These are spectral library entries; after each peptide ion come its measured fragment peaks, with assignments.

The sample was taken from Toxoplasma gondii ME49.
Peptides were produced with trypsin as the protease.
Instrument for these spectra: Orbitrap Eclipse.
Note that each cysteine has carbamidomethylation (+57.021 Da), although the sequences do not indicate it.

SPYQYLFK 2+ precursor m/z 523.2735
659.363, 100; 473.283, 52;
86.096, 37 immonium L/I; 861.449, 29 y6;
772.447, 28; 274.103, 25;
256.093, 23; 479.755, 22 y7²⁺;
402.247, 17; 157.096, 16 a2;
136.075, 15 immonium Y; 698.389, 15 y5;
120.080, 14 immonium F; 129.102, 14 y1-H2O;
147.113, 12 y1; 228.098, 11;
175.119, 11; 185.092, 11 b2;
84.080, 10 immonium K-NH3; 341.181, 10 y5-NH3²⁺;
294.181, 10 y2; 570.328, 10 y4;
110.071, 9; 369.176, 8;
289.162, 7; 130.085, 7 y1-NH3;
187.144, 7; 389.183, 7 internal-PYQ;
292.129, 6; 246.109, 6;
455.190, 6 internal-YQY; 681.363, 6 y5-NH3;
407.268, 6 y3; 159.091, 6;
233.129, 6; 84.044, 6 immonium Q-NH3;
659.492, 5; 169.134, 4;
272.135, 4; 365.176, 4;
958.516, 4; 261.123, 4;
238.082, 4; 642.345, 3;
300.172, 3; 1028.608, 3;
197.128, 3; 386.725, 3;
254.149, 3; 680.370, 3;
321.671, 3; 348.159, 3 b3;
330.149, 3; 88.531, 3
ID confidence: 99%

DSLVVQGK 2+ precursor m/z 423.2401
86.096, 100 immonium L/I; 129.102, 34 y1-H2O;
84.080, 28 immonium K-NH3; 530.330, 17 y5;
201.123, 16 internal-SL; 431.261, 16 y4;
147.113, 13 y1; 84.044, 12 immonium Q-NH3;
175.071, 11 a2; 136.075, 11;
175.119, 11; 101.071, 11 immonium Q;
204.134, 11 y2; 120.081, 10;
185.165, 10 internal-LV-CO; 199.180, 10;
234.145, 9; 315.167, 9 y3-NH3;
215.139, 9; 130.086, 8 y1-NH3;
332.193, 7 y3; 110.071, 7;
298.140, 6 b3-H2O; 129.065, 6;
492.232, 6; 102.055, 6;
783.387, 6; 314.182, 6 y3-H2O;
746.433, 5; 203.066, 5 b2;
143.118, 5; 620.322, 5;
643.411, 5 y6; 213.160, 4 internal-LV;
88.039, 4 a1; 243.134, 4;
447.720, 4; 173.129, 4 internal-SL-CO;
240.099, 4; 228.135, 4 internal-VQ;
130.065, 4; 104.052, 3;
203.118, 3; 511.744, 3;
130.049, 3; 147.076, 3;
474.221, 3; 633.315, 3;
292.167, 3; 171.113, 3;
567.257, 3; 660.297, 3;
345.175, 2; 316.150, 2 b3;
258.110, 2; 617.361, 2;
258.145, 2; 216.137, 2 y4²⁺;
600.337, 2; 270.145, 2;
197.129, 2; 479.708, 2;
434.219, 2; 241.082, 2
ID confidence: 99%

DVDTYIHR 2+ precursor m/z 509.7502
187.108, 100 a2; 804.399, 85 y6;
689.372, 37 y5; 175.119, 25 y1;
588.325, 25 y4; 483.258, 20;
215.103, 19 b2; 425.262, 17 y3;
650.327, 16; 477.253, 15;
312.177, 15 y2; 86.096, 13 immonium L/I;
496.254, 12; 173.128, 12;
136.075, 11 immonium Y; 786.387, 10 y6-H2O;
110.071, 10 immonium H; 439.253, 10;
409.702, 9; 129.102, 9;
818.398, 8; 797.394, 8;
894.443, 7; 84.080, 7;
220.130, 7; 244.165, 7;
330.131, 7 b3; 120.081, 6;
295.151, 6 y2-NH3; 217.082, 6 internal-DT;
84.044, 5; 169.097, 5;
127.086, 5; 563.295, 5;
147.113, 5; 102.055, 5;
260.141, 5; 329.194, 5;
402.705, 4 y6²⁺; 362.136, 4;
142.086, 4; 201.123, 4;
217.133, 4; 447.728, 4;
255.120, 4; 492.257, 4;
787.377, 4 y6-NH3; 721.340, 4;
991.501, 4; 413.169, 4 b4-H2O;
252.147, 4; 608.259, 4;
130.086, 3; 183.148, 3;
431.177, 3 b4; 237.124, 3;
607.254, 3; 268.656, 3;
731.397, 3; 425.711, 3;
189.086, 3 internal-DT-CO; 628.322, 3;
601.301, 3; 671.368, 3 y5-H2O
ID confidence: 99%

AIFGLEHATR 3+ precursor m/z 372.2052
86.096, 100 immonium L/I; 120.081, 64 immonium F;
157.133, 48 a2; 484.265, 28 y4;
613.309, 25 y5; 110.071, 21 immonium H;
783.414, 21 y7; 347.205, 19 y3;
242.636, 18 y4²⁺; 175.119, 18 y1;
143.118, 16 internal-GL-CO; 392.211, 12 y7²⁺;
129.102, 9; 84.080, 9;
726.391, 9 y6; 215.140, 8;
482.310, 8; 205.097, 8 internal-FG;
276.167, 7 y2; 298.151, 7 y5-H2O²⁺;
147.113, 6; 209.104, 6 internal-HA;
102.055, 6 immonium E; 129.065, 6;
171.112, 6 internal-GL; 84.044, 5 immonium E-H2O;
595.298, 5 y5-H2O; 177.102, 5 internal-FG-CO;
249.100, 5 internal-EH-H2O; 181.518, 5;
234.124, 5 y4-NH3²⁺; 465.744, 4 y8²⁺;
187.144, 4; 267.109, 4 internal-EH;
101.071, 4; 185.129, 4 b2;
385.257, 4; 199.181, 4;
130.086, 4; 136.076, 4;
467.240, 4 y4-NH3; 401.291, 4;
288.204, 4; 197.127, 3;
116.070, 3; 130.065, 3;
363.700, 3 y6²⁺; 529.350, 3;
155.081, 3; 646.316, 3;
307.159, 3 y5²⁺; 186.088, 3;
158.092, 3 y1-NH3; 317.221, 3;
185.165, 3; 103.054, 3;
330.177, 3 y3-NH3; 354.187, 2;
112.087, 2 immonium R-NH3; 204.134, 2;
409.224, 2; 437.220, 2;
200.139, 2; 318.182, 2 internal-IFG
ID confidence: 99%

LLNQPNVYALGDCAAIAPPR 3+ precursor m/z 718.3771
369.225, 100 y3; 440.263, 85 y4;
624.384, 52 y6; 553.348, 51 y5;
1027.500, 47 y10; 1151.597, 39;
912.408, 37; 695.424, 32 y7;
136.075, 31 immonium Y; 809.440, 31;
901.406, 30; 1013.536, 28 b9;
900.404, 27; 120.081, 26;
779.442, 26 b7; 980.499, 23;
175.119, 23 y1; 1154.563, 22;
444.222, 21; 1000.470, 20;
999.475, 19; 469.278, 19 b4;
234.144, 18; 1140.585, 18 y11;
1037.553, 18; 352.198, 17 y3-NH3;
187.071, 17; 784.363, 16;
1189.548, 16; 1126.616, 16 b10;
855.452, 15 y8; 667.291, 15;
1026.489, 15; 762.411, 15 b7-NH3;
863.413, 14; 902.397, 14;
970.473, 13 y9; 1025.487, 13;
961.520, 13; 783.367, 13;
922.522, 13; 942.501, 13 b8;
1153.565, 13; 737.331, 12;
960.506, 12; 232.140, 12;
979.995, 12; 856.467, 11;
787.406, 11; 835.410, 11;
539.292, 11; 227.174, 11 b2;
997.505, 11; 851.410, 11;
996.519, 11 b9-NH3; 860.476, 11;
243.109, 10 internal-NQ; 859.473, 10;
931.484, 10; 286.141, 10 internal-LGD;
507.773, 10; 1111.500, 10;
1127.600, 10; 272.171, 10 y2
ID confidence: 99%